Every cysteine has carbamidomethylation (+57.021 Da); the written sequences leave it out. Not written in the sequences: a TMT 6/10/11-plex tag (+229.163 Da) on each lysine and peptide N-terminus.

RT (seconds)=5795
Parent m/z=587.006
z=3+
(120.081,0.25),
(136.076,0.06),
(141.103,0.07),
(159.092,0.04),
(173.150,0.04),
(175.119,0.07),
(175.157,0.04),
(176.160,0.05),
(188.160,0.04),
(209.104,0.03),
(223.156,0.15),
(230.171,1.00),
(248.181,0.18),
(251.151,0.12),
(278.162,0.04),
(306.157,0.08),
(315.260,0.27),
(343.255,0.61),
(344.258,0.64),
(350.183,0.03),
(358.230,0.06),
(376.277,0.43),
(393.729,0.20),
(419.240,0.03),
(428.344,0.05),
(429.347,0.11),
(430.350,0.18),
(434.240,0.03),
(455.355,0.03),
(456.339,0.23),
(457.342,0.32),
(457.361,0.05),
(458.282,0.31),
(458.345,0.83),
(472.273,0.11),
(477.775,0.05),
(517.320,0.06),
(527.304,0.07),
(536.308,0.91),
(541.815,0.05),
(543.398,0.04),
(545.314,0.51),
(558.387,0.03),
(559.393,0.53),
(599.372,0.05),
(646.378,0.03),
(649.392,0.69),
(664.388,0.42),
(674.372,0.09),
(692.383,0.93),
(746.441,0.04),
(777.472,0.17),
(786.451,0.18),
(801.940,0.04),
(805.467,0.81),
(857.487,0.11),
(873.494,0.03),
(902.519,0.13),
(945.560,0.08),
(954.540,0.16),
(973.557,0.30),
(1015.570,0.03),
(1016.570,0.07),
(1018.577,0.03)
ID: LDSFLPAHLCK, near certain
Mods: only the fixed ones; Matched intensity: 68%; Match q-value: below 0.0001; Source protein: FERM domain-containing protein 8 (Frmd8, Q3UFK8); Protein positions: 197-207; Protein's organism: Mus musculus; Precursor neutral mass: 1757.996 Da; Order not fixed by the main ion series: none
Annotation:
120.081 → Imm-F
209.104 → int. AH
223.156 → int. HL-CO
230.171 → tag ion
251.151 → int. HL
306.157 → int. PAH
315.260 → a1
343.255 → b1
376.277 → y1
393.729 → y4²⁺
419.240 → int. LPAH
458.282 → b2
477.775 → y6²⁺
517.320 → a3
527.304 → b3-H2O
536.308 → y2
545.314 → b3
649.392 → y3
664.388 → a4
674.372 → b4-H2O
692.383 → b4
777.472 → a5
786.451 → y4
805.467 → b5
857.487 → y5
902.519 → b6
945.560 → a7
954.540 → y6
973.557 → b7

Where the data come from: The sample was obtained from Mus musculus. Conditions of this sample: material: spinal cord, Triton X-100 insoluble fraction; extract: 0.5% Triton X-100 insoluble fraction. Enzyme used for proteolysis: trypsin. The peptides were measured on Orbitrap Fusion Lumos.